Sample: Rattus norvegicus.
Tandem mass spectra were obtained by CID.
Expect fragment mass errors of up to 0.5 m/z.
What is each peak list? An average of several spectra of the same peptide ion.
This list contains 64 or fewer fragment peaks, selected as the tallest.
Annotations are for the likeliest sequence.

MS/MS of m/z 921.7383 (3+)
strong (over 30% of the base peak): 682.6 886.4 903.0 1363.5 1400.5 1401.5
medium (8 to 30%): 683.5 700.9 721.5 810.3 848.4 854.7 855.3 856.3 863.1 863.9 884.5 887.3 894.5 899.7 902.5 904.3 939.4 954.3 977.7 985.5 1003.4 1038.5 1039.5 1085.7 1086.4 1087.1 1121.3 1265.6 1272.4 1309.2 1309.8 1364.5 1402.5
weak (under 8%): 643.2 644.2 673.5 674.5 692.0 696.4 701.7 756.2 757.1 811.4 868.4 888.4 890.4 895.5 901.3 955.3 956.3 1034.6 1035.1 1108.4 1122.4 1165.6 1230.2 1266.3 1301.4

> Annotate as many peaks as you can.
696.4 y6, 810.3 y7, 939.4 y8, 1038.5 y9, 1363.5 y12, 682.6 y12²⁺, 1301.4 b11, 1400.5 b12, 700.9 b12²⁺, 977.7 b17²⁺, 1034.6 b18²⁺, 1165.6 b20²⁺, 1230.2 b21²⁺, 1265.6 b22²⁺, 1309.2 b23²⁺ or y23-H2O²⁺, 811.4 y7+i, 1039.5 y9+i, 1364.5 y12+i, 1401.5 b12+i

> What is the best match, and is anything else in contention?
KPEDIDEEDDDVPDLVENFDEASK - 99%

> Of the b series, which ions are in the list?
b11, b12, b17, b18, b20, b21 and b22.

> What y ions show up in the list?
y6, y7, y8, y9 and y12.

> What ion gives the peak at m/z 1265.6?
The signal at m/z 1265.6 corresponds to b22²⁺, namely the first 22 residues (KPEDIDEEDDDVPDLVENFDEA), charge 2+.